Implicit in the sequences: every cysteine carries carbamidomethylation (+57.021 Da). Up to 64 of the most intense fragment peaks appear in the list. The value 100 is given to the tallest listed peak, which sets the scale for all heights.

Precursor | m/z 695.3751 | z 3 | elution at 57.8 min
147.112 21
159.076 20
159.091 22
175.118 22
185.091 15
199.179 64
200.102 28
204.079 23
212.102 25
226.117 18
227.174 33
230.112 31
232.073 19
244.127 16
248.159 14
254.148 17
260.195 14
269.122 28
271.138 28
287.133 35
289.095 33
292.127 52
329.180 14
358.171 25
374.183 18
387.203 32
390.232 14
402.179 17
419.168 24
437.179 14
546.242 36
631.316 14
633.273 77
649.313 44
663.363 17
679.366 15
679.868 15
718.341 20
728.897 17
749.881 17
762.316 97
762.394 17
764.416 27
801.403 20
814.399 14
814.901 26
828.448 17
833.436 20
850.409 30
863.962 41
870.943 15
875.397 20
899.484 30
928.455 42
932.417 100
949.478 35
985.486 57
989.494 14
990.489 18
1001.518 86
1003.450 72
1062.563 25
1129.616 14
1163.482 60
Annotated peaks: {"y1 +K": 147.112, "y2 +T": 248.159, "y4 +AA": 390.232, "y7 +GSD": 649.313, "y8 +I": 762.394, "y9 +A": 833.436, "y11 +PA": 1001.518, "y12 +K": 1129.616, "y14^2 +LD": 679.366, "y15^2 +V": 728.897, "y16^2 +A": 764.416, "y17^2 +Q": 828.448, "y18^2 +A": 863.962, "y19^2 +A": 899.484, "b2 +AS": 159.076, "b3 +Q": 287.133, "b4 +A": 358.171, "y5-18^2": 244.127, "b3-18": 269.122, "internal-QAA": 271.138, "internal-AIGS": 329.180, "y14^2 isotope": 679.868}
Call: ASQAAQAVLDKPAAIGSDAATK
Est. probability: 0.99
PTMs: none; Molecular formula: C88H150N26O32; Calculated mass: 2083.0909 Da; Precursor error: +6.0 ppm; Intensity explained: 29%; Cleavages seen: 15 of 21; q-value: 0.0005; From protein: Very long-chain specific acyl-CoA dehydrogenase, mitochondrial (ACADVL, A0A671WET0); Measured neutral mass: 2083.103 Da; Termini: one end was not made by the enzyme

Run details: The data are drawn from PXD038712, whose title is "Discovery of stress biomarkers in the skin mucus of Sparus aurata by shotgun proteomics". The sample was obtained from Sparus aurata. Conditions of this sample: material: skin mucus; treatment: hypoxia. Peptides were generated by digestion with trypsin. Tandem mass spectra were obtained on Q Exactive.